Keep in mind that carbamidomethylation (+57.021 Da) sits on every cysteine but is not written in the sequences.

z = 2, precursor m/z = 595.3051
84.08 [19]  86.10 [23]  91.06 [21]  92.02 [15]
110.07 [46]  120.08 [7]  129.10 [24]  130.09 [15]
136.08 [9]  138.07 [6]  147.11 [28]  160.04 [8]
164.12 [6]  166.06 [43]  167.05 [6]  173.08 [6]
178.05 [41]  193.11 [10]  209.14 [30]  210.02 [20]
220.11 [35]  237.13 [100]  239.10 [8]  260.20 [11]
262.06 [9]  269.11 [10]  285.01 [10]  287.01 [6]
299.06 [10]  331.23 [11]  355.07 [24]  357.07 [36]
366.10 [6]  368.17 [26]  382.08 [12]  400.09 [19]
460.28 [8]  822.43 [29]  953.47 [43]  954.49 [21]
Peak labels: 147.11: y1 +K, 260.20: y2 +L, 331.23: y3 +A, 460.28: y4 +E, 822.43: y7 +AQY, 953.47: y8 +M, 237.13: b2 +VH, 368.17: b3 +M, 129.10: y1-18, 130.09: y1-17, 209.14: a2, 269.11: internal-HM, 84.08: imm K-17, 86.10: imm L/I, 110.07: imm H, 136.08: imm Y
Best match: VHMAQYEALK (0.98)
Chemical formula: C53H84N14O15S
Error: -0.4 ppm
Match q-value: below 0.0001
Protein match: Ribosomal protein L11, putative (LtaPh_2722900, A0A640KJI4)
Position in protein: 220-229
Protein's organism: Leishmania tarentolae
Measured neutral mass: 1188.596 Da
Order not shown by the fragments: V1-H2, A4-Y6

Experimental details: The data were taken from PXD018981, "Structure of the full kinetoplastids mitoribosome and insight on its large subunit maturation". The study covers Leishmania tarentolae and Trypanosoma cruzi cruzi. Protein cleavage by trypsin. The instrument in this experiment was Q Exactive.